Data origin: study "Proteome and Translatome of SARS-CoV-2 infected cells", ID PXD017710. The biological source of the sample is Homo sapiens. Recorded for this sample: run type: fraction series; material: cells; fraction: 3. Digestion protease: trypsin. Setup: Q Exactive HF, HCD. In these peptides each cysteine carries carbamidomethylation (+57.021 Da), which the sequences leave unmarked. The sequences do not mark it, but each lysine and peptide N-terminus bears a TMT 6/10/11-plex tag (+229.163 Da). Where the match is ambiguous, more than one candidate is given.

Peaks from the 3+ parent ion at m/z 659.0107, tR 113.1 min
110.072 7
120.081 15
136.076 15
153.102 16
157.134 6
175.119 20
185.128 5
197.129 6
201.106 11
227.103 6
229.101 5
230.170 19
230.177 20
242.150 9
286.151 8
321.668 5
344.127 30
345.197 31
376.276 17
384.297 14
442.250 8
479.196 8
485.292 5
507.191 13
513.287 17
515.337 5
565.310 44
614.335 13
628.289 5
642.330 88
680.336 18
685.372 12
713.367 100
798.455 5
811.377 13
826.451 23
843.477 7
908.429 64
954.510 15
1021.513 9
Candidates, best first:
1. DPAEALQLPMDYVQR (confident)
Elemental formula: C84[13C]4H140N21[15N]O27S
Mass error: +1.0 ppm
Taxon: Homo sapiens
Neutral mass: 1974.010 Da
Residues whose order the peaks leave open: Y12-Q14
Identified fragments:
136.076 Y immonium
157.134 int. AL-CO
175.119 y1
185.128 int. AL
201.106 int. PM-CO
229.101 int. PM
230.170 tag ion
242.150 int. LQ
286.151 y2-NH3
344.127 int. PMD
345.197 b1
442.250 b2
485.292 a3
507.191 int. PMDY
513.287 b3
565.310 y4
614.335 a4
642.330 b4
680.336 y5
685.372 a5
713.367 b5
798.455 a6
811.377 y6
826.451 b6
908.429 y7
954.510 b7
1021.513 y8